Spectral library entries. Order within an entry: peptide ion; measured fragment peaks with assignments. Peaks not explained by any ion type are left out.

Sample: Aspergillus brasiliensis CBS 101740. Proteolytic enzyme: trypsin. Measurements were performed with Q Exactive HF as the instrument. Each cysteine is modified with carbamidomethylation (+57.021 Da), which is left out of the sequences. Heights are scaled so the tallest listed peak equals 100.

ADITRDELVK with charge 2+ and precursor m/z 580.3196
[84.08, 37] (imm. K-NH3),
[86.10, 53] (imm. L/I),
[102.05, 4] (imm. E),
[129.10, 64] (y1-H2O),
[130.09, 68] (y1-NH3),
[147.11, 100] (y1),
[159.08, 4] (a2),
[187.07, 9] (b2),
[243.13, 5] (internal EL),
[246.18, 32] (y2),
[359.26, 7] (y3),
[401.19, 7] (b7 2+),
[430.74, 7] (y7 2+),
[486.27, 4] (internal DITR),
[487.29, 38] (y8 2+),
[571.32, 5] (p-H2O 2+),
[672.33, 18] (b6),
[773.37, 7] (a7),
[801.37, 83] (b7),
[860.48, 7] (y7),
[886.46, 13] (a8),
[896.45, 5] (b8-H2O),
[914.46, 100] (b8),
[985.54, 38] (a9),
[1013.52, 48] (b9)
Probability correct: 0.99

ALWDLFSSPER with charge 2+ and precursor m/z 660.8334
[120.08, 27] (imm. F),
[157.13, 51] (a2),
[159.09, 100] (imm. W),
[175.12, 22] (y1),
[185.13, 21] (b2),
[302.11, 42] (internal WD),
[401.21, 16] (y3),
[415.19, 18] (internal LWD),
[486.23, 23] (b4),
[488.24, 17] (y4),
[575.28, 56] (y5),
[722.35, 83] (y6),
[835.43, 39] (y7),
[950.46, 63] (y8),
[1136.54, 36] (y9)
Probability correct: 0.99

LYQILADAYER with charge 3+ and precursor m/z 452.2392
[101.07, 39] (imm. Q),
[136.08, 100] (imm. Y),
[175.12, 77] (y1),
[249.16, 29] (a2),
[292.13, 33] (internal YQ),
[405.21, 99] (b3),
[467.22, 56] (y3),
[538.26, 69] (y4),
[653.28, 51] (y5),
[724.32, 34] (y6)
Probability correct: 0.99

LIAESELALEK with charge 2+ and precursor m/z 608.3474
[84.08, 12] (imm. K-NH3),
[86.10, 100] (imm. L/I),
[102.06, 8] (imm. E),
[129.10, 20] (y1-H2O),
[130.09, 7] (y1-NH3),
[147.11, 7] (y1),
[199.18, 98] (a2),
[227.18, 31] (b2),
[276.16, 11] (y2),
[389.24, 11] (y3),
[460.28, 10] (y4),
[573.36, 7] (y5),
[789.43, 13] (y7),
[918.49, 9] (y8),
[989.51, 47] (y9)
Probability correct: 0.99

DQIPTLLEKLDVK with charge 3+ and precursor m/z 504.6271
[129.10, 24] (y1-H2O),
[130.09, 9] (y1-NH3),
[147.11, 27] (y1),
[171.11, 18] (internal PT-CO),
[181.10, 15] (internal PT-H2O),
[199.11, 16] (internal PT),
[226.08, 14] (b2-H2O),
[227.07, 21] (b2-NH3),
[244.09, 100] (b2),
[246.18, 54] (y2),
[294.18, 9] (internal IPT-H2O),
[312.19, 13] (internal IPT),
[529.82, 7] (y9 2+),
[578.35, 30] (y10 2+),
[731.43, 12] (y6),
[844.51, 19] (y7),
[957.59, 16] (y8),
[1058.64, 17] (y9)
Probability correct: 0.99